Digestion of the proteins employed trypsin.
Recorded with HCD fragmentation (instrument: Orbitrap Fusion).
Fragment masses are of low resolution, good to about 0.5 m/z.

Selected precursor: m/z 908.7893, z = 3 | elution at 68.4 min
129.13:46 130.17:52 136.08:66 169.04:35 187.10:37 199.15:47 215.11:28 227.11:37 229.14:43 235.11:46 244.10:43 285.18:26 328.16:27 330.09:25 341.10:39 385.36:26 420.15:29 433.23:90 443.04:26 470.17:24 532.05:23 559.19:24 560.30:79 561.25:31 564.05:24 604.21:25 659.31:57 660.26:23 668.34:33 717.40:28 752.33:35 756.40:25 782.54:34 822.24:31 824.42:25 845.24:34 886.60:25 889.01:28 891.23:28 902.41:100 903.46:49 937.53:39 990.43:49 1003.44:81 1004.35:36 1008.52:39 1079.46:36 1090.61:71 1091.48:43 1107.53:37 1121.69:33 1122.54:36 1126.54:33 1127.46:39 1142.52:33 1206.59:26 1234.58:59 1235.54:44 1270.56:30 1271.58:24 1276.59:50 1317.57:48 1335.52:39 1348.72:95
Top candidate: LDVEAPHEVMLTIDASTGQNAVSQAK 99%
Calculated monoisotopic mass: 2723.3436 Da | Share of listed intensity explained: 35% | Cleavages seen: 12 of 25 | Observed mass: 2723.346 Da
Annotation: 902.41 = y9, 433.23 = y4, 1003.44 = y10, 1090.61 = y11, 1234.58 = b11, 1276.59 = y13, 990.43 = b9, 903.46 = y9 isotope, 1235.54 = b11 isotope, 229.14 = b2, 1091.48 = y11 isotope, 1335.52 = b12, 1004.35 = y10 isotope, 782.54 = b14^2+, 668.34 = b12^2+, 717.40 = y7, 328.16 = b3, 1206.59 = a11